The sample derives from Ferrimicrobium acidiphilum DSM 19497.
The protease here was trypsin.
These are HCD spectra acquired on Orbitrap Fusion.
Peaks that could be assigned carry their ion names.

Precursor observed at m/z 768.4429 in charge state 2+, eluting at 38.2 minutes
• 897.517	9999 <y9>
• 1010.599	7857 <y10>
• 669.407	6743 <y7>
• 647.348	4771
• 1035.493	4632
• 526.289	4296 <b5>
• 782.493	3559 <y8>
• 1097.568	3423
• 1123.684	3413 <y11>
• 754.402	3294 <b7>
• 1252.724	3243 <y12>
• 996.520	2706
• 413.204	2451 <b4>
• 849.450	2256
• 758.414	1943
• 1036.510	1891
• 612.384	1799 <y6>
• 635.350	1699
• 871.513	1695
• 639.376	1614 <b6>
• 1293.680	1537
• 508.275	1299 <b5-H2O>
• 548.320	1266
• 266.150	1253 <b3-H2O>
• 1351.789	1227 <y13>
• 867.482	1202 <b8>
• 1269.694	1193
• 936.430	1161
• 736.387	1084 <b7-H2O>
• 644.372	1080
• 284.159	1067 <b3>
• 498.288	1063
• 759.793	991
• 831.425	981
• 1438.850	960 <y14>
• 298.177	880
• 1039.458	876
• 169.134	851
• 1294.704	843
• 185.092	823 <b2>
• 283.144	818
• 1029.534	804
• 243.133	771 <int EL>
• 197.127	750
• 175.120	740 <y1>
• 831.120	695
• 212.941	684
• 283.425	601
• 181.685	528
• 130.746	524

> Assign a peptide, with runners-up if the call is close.
1) PSVELIDIGGPALVR | 99%